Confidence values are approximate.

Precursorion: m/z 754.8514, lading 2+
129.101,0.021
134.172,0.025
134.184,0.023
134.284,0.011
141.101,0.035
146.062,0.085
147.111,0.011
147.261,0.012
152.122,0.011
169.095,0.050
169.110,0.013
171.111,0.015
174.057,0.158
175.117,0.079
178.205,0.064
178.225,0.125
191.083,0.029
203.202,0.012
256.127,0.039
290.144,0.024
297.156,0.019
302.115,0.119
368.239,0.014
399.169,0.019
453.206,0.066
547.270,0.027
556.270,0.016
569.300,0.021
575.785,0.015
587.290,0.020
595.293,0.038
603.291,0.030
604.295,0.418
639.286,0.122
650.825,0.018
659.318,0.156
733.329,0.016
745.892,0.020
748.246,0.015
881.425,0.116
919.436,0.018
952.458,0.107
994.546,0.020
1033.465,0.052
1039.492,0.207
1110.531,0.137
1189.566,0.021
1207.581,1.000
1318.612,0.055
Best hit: (ac)-MQPASAK(gg)WYDR (99%)
Mods: acetylation on the N-terminus and a diglycine remnant of ubiquitin on K7; Elemental formula: C66H97N19O20S; Precursor mass error: +0.3 ppm; Explained intensity: 83%; Protein: Prostaglandin E synthase 3 (PTGES3, Q15185); Species: Homo sapiens; Observed mass: 1507.688 Da
Assigned peaks:
129.101,0.021 [unassigned]
134.172,0.025 [unassigned]
134.184,0.023 [unassigned]
134.284,0.011 [unassigned]
141.101,0.035 [PA-CO internal]
146.062,0.085 [a(1)]
147.111,0.011 [unassigned]
147.261,0.012 [unassigned]
152.122,0.011 [unassigned]
169.095,0.050 [PA internal]
169.110,0.013 [unassigned]
171.111,0.015 [unassigned]
174.057,0.158 [b(1)]
175.117,0.079 [y(1)]
178.205,0.064 [unassigned]
178.225,0.125 [unassigned]
191.083,0.029 [unassigned]
203.202,0.012 [unassigned]
256.127,0.039 [PAS internal]
290.144,0.024 [y(2)]
297.156,0.019 [QPA internal]
302.115,0.119 [b(2)]
368.239,0.014 [unassigned]
399.169,0.019 [b(3)]
453.206,0.066 [y(3)]
547.270,0.027 [unassigned]
556.270,0.016 [unassigned]
569.300,0.021 [PASAK(gg) internal]
575.785,0.015 [unassigned]
587.290,0.020 [SAK(gg)W internal]
595.293,0.038 [y(9)-H2O²⁺]
603.291,0.030 [unassigned]
604.295,0.418 [y(9)²⁺]
639.286,0.122 [y(4)]
650.825,0.018 [unassigned]
659.318,0.156 [y(10)-H2O²⁺]
733.329,0.016 [unassigned]
745.892,0.020 [unassigned]
748.246,0.015 [unassigned]
881.425,0.116 [y(5)]
919.436,0.018 [unassigned]
952.458,0.107 [y(6)]
994.546,0.020 [unassigned]
1033.465,0.052 [unassigned]
1039.492,0.207 [y(7)]
1110.531,0.137 [y(8)]
1189.566,0.021 [y(9)-H2O]
1207.581,1.000 [y(9)]
1318.612,0.055 [y(10)-NH3]

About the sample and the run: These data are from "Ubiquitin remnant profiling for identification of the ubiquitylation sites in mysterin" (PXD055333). The sample material stems from Homo sapiens. Recorded for this sample: strain: HEK293T; material: cells; genotype: mysterin RING finger and ATPase mutant (H4014N/K2426A/K2775A) overexpression; extract: K-ε-GG ubiquitin remnant peptide enrichment. Digestion enzyme: trypsin. The instrument in this experiment was Orbitrap Fusion Lumos; ions were fragmented by HCD.